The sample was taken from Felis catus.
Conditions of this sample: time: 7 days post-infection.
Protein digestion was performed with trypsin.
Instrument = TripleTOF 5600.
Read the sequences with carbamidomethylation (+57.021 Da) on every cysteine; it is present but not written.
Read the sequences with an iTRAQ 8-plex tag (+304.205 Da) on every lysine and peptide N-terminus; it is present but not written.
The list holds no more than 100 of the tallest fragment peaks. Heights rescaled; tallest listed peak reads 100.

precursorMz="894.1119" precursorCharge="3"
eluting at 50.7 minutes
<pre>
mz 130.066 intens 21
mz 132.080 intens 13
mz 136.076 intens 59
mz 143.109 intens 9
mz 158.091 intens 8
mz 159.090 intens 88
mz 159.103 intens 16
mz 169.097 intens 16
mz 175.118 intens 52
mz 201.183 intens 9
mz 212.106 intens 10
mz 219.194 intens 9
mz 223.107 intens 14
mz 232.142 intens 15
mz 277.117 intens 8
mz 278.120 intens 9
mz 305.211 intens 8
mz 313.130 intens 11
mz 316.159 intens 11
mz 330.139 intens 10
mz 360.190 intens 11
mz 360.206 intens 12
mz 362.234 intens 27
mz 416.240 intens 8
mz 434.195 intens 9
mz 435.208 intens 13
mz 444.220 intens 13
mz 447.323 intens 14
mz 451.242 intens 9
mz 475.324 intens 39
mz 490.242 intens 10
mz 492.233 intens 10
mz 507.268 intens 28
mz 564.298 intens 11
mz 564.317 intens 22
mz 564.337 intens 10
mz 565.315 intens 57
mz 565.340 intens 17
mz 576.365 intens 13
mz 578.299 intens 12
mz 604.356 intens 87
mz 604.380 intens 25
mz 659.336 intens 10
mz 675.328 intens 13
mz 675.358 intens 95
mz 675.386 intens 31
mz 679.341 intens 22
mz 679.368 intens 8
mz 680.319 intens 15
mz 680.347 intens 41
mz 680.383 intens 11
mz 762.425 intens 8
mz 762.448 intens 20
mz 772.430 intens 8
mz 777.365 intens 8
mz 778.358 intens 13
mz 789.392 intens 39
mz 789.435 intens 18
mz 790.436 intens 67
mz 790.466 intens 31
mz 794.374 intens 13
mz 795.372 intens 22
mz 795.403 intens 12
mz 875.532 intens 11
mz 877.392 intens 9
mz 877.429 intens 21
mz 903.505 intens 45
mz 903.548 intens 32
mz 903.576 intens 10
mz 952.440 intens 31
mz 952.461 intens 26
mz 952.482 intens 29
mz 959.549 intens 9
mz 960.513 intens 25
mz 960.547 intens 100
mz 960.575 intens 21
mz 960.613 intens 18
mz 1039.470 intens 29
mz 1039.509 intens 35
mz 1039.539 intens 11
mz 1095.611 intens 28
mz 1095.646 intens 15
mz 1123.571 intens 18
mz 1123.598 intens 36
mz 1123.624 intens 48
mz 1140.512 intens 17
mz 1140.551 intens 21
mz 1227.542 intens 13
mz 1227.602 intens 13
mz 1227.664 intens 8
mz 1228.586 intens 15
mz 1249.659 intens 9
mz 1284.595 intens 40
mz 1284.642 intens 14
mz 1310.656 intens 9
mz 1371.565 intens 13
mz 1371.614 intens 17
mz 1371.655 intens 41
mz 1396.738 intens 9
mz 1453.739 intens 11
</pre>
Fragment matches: 136.076 [Imm-Y], 158.091 [y1-NH3], 159.090 [Imm-W], 169.097 [int. PA], 175.118 [y1], 232.142 [y2], 305.211 [cleaved tag], 362.234 [b1], 444.220 [int. PAFQ], 447.323 [a2], 475.324 [b2], 490.242 [y4-NH3], 507.268 [y4], 576.365 [a3], 578.299 [y5], 604.356 [b3], 675.358 [y6], 762.448 [a4], 772.430 [b4-H2O], 789.392 [y7], 790.436 [b4], 952.461 [y8], 960.547 [b6], 1039.509 [y9], 1095.611 [a7], 1123.598 [b7], 1140.551 [y10], 1284.595 [y12], 1371.614 [y13], 1396.738 [b9], 1453.739 [b10]
Suggested sequence: GLEWLGYWSGSTSYNPAFQGR
P(correct): 99%
Not ruled out: none in contention
Modified residues: only the fixed ones
Chemical formula: C117[13C]7H174N31[15N]O35
Mass error: +4.3 ppm
Matched intensity: 47%
Protein: IgH variable region (A0A291NGX4)
Protein positions: 64-84
Neutral mass: 2679.314 Da